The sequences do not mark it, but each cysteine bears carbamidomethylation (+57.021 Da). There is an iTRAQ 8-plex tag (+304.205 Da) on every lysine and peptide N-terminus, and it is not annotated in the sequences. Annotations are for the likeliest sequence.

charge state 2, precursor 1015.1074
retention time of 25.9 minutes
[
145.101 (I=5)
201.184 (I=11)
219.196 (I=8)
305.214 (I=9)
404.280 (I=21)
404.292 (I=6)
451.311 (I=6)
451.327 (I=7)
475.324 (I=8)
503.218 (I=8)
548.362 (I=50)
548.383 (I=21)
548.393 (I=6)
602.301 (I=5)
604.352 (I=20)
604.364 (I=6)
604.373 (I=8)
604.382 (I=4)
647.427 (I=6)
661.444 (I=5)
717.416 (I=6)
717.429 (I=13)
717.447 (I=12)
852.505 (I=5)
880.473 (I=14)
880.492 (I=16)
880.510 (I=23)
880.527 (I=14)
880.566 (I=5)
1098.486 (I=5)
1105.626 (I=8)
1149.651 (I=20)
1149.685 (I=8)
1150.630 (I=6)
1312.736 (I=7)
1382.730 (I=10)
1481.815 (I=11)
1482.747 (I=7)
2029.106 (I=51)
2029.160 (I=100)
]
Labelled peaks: y1 +K = 451.31, y2 +P = 548.36, y3 +V = 647.43, y7 = 1149.65, y8 +Y = 1312.74, b1 +V = 404.28, b2 +A = 475.32, b3 +E = 604.36, b4 +L = 717.45, b5 +Y = 880.51, b7 +PQ = 1105.63, b9 +YN = 1382.73, b10 +V = 1481.82, precursor = 2029.16, cleaved tag = 305.21
Plausible peptides:
- VAELYPQYNVPK (0.99)
Monoisotopic mass: 2028.1505 Da; Error: +24.5 ppm; Cleavages seen: 9 of 11; Neutral mass: 2028.200 Da; Order taken from the database: P6-Q7, Y8-N9

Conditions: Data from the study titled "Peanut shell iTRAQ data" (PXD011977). Origin (species): Arachis hypogaea. Sample conditions: run type: fraction series; material: shell; extract: high-pH reversed-phase peptide fraction; itraq channels: mixed treatment conditions. Proteins were proteolysed with trypsin. Run on TripleTOF 5600.